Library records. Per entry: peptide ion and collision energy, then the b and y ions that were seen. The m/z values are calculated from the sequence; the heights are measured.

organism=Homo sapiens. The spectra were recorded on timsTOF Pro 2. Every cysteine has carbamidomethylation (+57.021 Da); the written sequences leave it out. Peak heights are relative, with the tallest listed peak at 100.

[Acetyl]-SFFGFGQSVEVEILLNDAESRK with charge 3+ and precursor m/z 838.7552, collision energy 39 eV
277.118 36 b2
424.187 29 b3
481.208 24 b4
519.289 23 y4
523.285 34 y9++
579.828 34 y10++
590.326 28 y5
628.277 18 b5
685.298 13 b6
705.353 23 y6
758.404 39 y13++
807.938 33 y14++
819.396 21 y7
851.455 35 y15++
915.484 26 y16++
932.480 11 y8
943.995 53 y17++
1017.529 35 y18++
1045.564 27 y9
1046.039 100 y19++
1119.574 38 y20++
1158.648 3 y10
1193.108 27 y21++
1287.690 15 y11
1386.759 14 y12

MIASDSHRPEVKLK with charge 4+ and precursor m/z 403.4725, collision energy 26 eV
388.292 18 y3
403.201 42 b4
449.714 45 b8++
547.327 60 y9++
604.841 45 y10++
648.357 100 y11++
683.875 47 y12++
713.456 33 y6
898.420 15 b8

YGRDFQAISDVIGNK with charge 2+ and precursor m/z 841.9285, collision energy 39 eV
221.092 100 b2
318.177 38 y3
431.261 47 y4
530.330 63 y5
645.357 42 y6
732.389 51 y7
767.347 22 b6
838.384 60 b7
845.473 35 y8
916.510 67 y9
951.468 46 b8
1191.637 23 y11
1252.596 60 b11
1306.664 29 y12
1365.680 46 b12

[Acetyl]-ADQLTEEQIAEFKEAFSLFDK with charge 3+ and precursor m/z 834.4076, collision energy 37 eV
229.082 11 b2
357.140 39 b3
409.208 28 y3
470.225 53 b4
522.292 4 y4
571.272 17 b5
609.324 14 y5
616.322 11 y10++
680.843 20 y11++
716.361 31 y12++
756.393 12 y6
772.903 20 y13++
827.430 9 y7
829.357 14 b7
836.933 18 y14++
901.454 45 y15++
956.472 14 y8
965.975 43 y16++
1016.499 100 y17++
1070.500 8 b9
1073.041 40 y18++
1084.567 4 y9
1137.070 13 y19++
1194.584 13 y20++
1231.636 12 y10
1431.715 10 y12

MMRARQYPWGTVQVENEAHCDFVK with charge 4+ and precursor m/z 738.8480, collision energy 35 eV
323.667 73 b5++
393.250 57 y3
403.187 58 y6++
469.228 69 b7++
508.277 95 y4
560.248 86 y9++
624.769 62 y10++
639.305 49 b10++
668.307 67 y5
674.304 6 y11++
689.829 77 b11++
738.333 85 y12++
739.363 100 b12++
803.393 98 b13++
805.366 32 y6
838.391 66 y14++
852.927 82 b14++
876.403 45 y7
917.448 44 b15++
937.449 42 b7
974.469 50 b16++
1005.446 60 y8
1038.991 66 b17++
1074.509 46 b18++
1119.489 58 y9
1248.531 7 y10